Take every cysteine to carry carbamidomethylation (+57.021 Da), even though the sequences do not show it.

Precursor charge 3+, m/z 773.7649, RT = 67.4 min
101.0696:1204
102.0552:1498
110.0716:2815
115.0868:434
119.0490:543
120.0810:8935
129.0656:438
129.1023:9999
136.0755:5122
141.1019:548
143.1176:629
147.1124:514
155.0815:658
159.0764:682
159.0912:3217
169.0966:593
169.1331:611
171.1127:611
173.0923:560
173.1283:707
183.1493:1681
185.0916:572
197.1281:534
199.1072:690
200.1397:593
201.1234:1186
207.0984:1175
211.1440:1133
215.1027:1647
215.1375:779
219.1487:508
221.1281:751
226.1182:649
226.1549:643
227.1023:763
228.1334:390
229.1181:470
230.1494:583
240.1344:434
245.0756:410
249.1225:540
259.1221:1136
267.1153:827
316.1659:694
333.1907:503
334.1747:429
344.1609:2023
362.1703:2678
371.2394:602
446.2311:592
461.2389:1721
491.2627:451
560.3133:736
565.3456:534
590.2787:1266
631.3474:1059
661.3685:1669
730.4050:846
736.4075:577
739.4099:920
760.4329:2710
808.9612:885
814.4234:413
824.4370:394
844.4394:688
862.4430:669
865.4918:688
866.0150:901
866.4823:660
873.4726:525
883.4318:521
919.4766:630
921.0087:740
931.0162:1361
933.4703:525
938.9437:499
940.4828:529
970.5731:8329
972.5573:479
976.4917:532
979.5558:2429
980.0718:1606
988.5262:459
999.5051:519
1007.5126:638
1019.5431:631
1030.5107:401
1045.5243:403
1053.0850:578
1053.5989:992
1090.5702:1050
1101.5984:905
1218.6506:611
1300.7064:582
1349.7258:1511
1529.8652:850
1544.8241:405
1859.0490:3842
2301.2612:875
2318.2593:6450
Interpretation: (+42.01)-ATFVELSTKAKMPLVGLGTWK, 0.50; or (+42.01)-ATFVELSTKAKMPIVGLGTWK, 0.50
I/L variants: identical fragment masses.
Measured neutral mass: 2318.273 Da
Fragment ions, taking the likeliest candidate:
m/z 147.1124: y(1)
m/z 333.1907: y(2)
m/z 491.2627: y(4)
m/z 661.3685: y(6)
m/z 760.4329: y(7)
m/z 970.5731: y(9)
m/z 1101.5984: y(10)
m/z 1529.8652: y(14)
m/z 808.9612: y(15)^2+
m/z 865.4918: y(16)^2+
m/z 1859.0490: y(17)
m/z 979.5558: y(18)^2+
m/z 1053.0850: y(19)^2+
m/z 215.1027: b(2)
m/z 362.1703: b(3)
m/z 461.2389: b(4)
m/z 590.2787: b(5)
m/z 1019.5431: b(9)
m/z 1090.5702: b(10)
m/z 1218.6506: b(11)
m/z 1349.7258: b(12)
m/z 129.1023: y(1)-H2O
m/z 316.1659: y(2)-NH3
m/z 921.0087: y(17)-H2O^2+
m/z 344.1609: b(3)-H2O
m/z 334.1747: a(3)
m/z 143.1176: int. GL-CO
m/z 159.0764: int. GT
m/z 171.1127: int. GL
m/z 173.1283: int. LS-CO
m/z 183.1493: int. PL-CO
m/z 200.1397: int. KA
m/z 201.1234: int. LS
m/z 211.1440: int. PL
m/z 221.1281: int. TF-CO
m/z 228.1334: int. GLG
m/z 229.1181: int. VE
m/z 230.1494: int. TK
m/z 249.1225: int. TF
m/z 102.0552: Imm-E
m/z 120.0810: Imm-F
m/z 159.0912: Imm-W

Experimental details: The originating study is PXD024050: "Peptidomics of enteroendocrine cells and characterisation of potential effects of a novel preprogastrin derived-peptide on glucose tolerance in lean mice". The biological material was derived from Mus musculus. The peptides were measured without protease digestion. The mass spectrometer used for acquisition was Q Exactive.